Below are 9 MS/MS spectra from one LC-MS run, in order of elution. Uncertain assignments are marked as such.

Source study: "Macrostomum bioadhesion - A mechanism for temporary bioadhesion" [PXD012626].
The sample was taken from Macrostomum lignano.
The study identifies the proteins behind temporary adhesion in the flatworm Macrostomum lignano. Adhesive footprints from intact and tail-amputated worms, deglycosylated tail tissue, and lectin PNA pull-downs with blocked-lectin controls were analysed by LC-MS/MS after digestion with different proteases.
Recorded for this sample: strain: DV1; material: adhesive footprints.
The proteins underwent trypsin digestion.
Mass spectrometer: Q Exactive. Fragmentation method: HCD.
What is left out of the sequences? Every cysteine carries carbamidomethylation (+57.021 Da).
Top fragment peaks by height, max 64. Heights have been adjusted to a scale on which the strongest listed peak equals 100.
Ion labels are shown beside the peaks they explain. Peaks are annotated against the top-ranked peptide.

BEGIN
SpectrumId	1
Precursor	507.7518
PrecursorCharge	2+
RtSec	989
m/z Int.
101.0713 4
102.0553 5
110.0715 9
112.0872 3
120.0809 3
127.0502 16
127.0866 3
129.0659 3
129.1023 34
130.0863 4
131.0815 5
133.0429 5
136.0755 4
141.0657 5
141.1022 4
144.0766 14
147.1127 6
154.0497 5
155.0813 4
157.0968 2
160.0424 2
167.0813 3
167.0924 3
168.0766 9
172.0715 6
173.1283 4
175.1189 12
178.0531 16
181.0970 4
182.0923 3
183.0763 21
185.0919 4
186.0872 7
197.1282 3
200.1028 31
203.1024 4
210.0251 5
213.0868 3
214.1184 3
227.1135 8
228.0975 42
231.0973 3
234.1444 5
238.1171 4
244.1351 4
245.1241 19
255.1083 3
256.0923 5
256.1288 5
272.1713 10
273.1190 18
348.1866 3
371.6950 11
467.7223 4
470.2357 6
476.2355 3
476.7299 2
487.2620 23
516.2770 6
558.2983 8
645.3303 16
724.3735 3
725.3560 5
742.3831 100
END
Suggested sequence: no reliable match

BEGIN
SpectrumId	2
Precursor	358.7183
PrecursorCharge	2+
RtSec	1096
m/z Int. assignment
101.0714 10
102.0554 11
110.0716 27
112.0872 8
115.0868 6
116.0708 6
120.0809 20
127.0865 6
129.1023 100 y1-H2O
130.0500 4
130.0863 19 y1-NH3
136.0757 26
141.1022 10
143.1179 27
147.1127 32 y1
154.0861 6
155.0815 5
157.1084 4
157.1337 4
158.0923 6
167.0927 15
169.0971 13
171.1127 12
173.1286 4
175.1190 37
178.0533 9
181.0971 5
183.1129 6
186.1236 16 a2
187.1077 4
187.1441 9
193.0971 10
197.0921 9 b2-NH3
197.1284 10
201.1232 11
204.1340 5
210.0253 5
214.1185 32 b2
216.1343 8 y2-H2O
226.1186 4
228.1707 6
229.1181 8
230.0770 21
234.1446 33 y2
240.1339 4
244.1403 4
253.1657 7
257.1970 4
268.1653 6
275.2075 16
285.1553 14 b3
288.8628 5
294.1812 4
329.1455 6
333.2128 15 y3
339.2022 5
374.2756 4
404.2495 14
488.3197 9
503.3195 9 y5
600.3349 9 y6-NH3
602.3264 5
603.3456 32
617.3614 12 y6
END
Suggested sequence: VNAVVSK
Match confidence: 0.55
Runners-up: VNVAVSK 0.35
The evidence is split between these peptides.

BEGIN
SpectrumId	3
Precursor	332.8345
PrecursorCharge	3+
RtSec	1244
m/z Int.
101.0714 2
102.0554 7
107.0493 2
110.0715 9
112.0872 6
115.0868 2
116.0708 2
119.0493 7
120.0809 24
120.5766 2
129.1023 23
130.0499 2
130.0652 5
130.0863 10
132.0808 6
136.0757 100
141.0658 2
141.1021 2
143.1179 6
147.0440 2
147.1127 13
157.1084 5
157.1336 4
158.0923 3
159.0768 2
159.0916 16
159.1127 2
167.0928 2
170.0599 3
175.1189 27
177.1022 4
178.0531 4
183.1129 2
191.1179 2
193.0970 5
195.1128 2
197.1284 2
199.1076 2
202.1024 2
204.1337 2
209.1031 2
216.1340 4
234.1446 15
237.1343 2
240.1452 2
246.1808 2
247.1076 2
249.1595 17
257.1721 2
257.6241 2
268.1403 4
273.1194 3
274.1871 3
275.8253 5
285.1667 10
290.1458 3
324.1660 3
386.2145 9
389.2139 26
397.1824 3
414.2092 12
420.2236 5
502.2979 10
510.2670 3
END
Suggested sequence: not identified

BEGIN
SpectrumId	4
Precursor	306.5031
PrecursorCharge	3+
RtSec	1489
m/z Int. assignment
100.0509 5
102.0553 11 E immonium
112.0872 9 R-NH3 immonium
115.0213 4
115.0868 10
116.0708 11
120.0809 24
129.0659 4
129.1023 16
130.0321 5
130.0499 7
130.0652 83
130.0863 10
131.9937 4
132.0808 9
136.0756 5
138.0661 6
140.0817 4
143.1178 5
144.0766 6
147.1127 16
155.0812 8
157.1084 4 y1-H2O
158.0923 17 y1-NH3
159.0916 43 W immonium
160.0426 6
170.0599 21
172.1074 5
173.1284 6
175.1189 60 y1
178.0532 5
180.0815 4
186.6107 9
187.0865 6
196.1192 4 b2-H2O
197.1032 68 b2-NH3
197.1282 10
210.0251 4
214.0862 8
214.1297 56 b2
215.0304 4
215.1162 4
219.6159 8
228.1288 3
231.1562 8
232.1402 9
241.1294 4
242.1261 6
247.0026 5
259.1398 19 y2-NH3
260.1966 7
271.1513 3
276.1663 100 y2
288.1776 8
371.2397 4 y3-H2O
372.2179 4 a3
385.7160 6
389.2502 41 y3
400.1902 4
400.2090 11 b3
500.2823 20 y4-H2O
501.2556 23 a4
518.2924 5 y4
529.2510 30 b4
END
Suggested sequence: GRWEITR
Match confidence: 0.99
Formula: C40H64N14O11
Mass error: -0.5 ppm

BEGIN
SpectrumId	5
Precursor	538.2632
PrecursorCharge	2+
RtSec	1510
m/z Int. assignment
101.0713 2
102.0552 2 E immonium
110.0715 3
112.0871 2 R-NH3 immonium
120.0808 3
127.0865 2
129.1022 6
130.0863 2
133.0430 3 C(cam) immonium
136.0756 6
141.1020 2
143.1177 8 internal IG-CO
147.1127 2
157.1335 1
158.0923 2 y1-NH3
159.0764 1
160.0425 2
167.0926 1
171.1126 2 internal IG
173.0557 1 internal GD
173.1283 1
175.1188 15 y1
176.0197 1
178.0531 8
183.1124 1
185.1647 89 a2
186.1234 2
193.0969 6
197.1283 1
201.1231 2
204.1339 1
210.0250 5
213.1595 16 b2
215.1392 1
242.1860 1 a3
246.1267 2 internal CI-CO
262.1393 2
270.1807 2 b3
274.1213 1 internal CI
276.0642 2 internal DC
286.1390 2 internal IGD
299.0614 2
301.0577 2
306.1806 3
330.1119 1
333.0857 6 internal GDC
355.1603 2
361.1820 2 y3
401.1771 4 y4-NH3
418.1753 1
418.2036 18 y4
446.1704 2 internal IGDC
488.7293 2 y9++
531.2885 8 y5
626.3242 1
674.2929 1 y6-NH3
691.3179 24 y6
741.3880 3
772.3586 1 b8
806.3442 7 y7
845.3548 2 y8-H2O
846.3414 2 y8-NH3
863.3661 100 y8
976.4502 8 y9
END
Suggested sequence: VIGDCIGGER
Match confidence: 0.99
Formula: C43H74N14O16S
Mass error: -0.9 ppm

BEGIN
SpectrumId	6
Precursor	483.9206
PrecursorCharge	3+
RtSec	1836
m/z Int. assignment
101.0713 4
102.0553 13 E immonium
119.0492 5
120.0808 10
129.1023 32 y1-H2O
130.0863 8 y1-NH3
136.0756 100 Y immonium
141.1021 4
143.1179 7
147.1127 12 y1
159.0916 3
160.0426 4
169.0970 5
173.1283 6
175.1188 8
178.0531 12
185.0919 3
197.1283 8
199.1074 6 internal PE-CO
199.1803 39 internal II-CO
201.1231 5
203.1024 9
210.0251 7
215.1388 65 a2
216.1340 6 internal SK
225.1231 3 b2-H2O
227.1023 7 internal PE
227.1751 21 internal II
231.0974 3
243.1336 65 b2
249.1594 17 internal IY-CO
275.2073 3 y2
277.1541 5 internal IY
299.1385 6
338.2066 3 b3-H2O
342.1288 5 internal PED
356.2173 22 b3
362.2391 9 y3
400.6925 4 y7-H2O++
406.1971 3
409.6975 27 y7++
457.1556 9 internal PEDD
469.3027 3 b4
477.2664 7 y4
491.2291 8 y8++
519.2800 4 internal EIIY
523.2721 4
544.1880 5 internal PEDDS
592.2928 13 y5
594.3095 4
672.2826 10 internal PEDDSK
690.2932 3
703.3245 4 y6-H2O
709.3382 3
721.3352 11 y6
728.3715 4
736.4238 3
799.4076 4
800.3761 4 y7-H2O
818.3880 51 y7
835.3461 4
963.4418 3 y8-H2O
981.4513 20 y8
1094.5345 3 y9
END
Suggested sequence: LEIIYPEDDSKK
Match confidence: 0.99
Formula: C65H104N14O23
Mass error: +0.1 ppm

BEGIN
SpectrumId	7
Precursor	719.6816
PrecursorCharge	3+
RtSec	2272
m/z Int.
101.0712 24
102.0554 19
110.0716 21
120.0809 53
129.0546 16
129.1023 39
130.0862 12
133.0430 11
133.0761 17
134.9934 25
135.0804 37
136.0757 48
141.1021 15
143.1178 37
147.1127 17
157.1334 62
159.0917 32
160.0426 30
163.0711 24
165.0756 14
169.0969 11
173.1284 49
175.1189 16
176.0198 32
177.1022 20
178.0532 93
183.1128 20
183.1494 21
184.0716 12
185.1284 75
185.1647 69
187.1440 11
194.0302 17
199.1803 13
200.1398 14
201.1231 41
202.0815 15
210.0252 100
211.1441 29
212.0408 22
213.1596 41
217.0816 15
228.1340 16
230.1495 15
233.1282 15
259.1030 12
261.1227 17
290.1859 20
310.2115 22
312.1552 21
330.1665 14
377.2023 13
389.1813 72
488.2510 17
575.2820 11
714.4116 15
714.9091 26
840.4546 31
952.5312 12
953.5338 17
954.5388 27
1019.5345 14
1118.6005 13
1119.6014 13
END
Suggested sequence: no peptide assigned

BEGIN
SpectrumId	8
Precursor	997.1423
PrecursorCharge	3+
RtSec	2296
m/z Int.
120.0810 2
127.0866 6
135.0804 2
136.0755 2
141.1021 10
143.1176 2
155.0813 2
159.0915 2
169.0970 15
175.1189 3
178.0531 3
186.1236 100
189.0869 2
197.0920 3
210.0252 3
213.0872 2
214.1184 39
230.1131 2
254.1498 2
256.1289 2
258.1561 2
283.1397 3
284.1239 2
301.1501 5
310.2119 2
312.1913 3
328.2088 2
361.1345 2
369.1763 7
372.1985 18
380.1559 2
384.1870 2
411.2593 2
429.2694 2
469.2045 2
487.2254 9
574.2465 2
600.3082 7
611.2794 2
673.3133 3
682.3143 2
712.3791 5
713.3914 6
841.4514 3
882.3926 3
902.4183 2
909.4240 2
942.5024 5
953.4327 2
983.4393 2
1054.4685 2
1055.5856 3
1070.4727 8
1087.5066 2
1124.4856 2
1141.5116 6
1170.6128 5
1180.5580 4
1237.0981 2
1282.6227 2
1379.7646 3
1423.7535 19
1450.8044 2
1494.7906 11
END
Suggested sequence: unassigned

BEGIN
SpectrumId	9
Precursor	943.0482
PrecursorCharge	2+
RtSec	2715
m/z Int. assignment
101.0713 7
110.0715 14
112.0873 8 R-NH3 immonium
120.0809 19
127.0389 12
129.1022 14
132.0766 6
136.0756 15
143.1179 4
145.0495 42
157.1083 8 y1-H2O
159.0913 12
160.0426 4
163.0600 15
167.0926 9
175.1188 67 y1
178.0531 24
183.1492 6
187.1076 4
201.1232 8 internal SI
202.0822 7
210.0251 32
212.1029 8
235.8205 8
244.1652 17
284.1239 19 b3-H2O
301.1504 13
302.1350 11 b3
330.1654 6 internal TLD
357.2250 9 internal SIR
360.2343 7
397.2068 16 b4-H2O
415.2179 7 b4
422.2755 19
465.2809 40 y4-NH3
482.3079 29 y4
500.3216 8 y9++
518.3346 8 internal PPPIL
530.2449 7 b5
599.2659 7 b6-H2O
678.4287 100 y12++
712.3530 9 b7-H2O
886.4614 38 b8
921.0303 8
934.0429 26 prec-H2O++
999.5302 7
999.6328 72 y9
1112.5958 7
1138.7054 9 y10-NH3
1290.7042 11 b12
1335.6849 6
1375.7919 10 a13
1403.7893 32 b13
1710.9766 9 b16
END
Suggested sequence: (ac)-ASTLDSIRPPPILPPLR
Match confidence: 0.90
Formula: C86H145N23O24
Mass error: -0.8 ppm